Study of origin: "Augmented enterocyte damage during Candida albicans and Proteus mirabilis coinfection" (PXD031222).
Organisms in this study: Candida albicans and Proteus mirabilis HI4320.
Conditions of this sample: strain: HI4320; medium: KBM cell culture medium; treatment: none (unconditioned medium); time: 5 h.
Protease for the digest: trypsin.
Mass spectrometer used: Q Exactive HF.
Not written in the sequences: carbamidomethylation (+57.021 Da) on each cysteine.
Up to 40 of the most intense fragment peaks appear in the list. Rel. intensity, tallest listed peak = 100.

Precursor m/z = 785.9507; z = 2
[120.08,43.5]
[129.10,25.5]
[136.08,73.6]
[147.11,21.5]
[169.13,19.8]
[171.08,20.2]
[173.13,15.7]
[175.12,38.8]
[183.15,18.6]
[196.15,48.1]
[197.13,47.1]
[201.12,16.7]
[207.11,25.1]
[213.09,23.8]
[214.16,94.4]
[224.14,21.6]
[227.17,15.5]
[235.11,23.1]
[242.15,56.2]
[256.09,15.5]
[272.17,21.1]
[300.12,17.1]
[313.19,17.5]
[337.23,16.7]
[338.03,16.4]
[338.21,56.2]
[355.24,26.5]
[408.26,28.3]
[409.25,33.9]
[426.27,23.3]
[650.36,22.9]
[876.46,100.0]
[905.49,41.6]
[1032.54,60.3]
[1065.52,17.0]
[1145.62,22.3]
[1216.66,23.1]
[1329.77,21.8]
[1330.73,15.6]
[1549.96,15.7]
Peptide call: QILALGVPESFIQR (confidence 99%)
PTMs: none | Formula: C72H119N19O20 | Calculated mass: 1569.8879 Da | Precursor mass error: -0.7 ppm | Matched intensity: 65% | Observed mass: 1569.887 Da
Peak assignments: y7 876.46, a2 214.16, y9 1032.54, b3-17 338.21, b2 242.15, int(VP) 197.13, imm F 120.08, y1 175.12, b4-17 409.25, b4-18 408.26, b3 355.24, int(SF-28) 207.11, b4 426.27, y11 1216.66, int(SF) 235.11, y5 650.36, y10 1145.62, y12 1329.77, b2-18 224.14, int(VP-28) 169.13, b3-18 337.23, int(IL) 227.17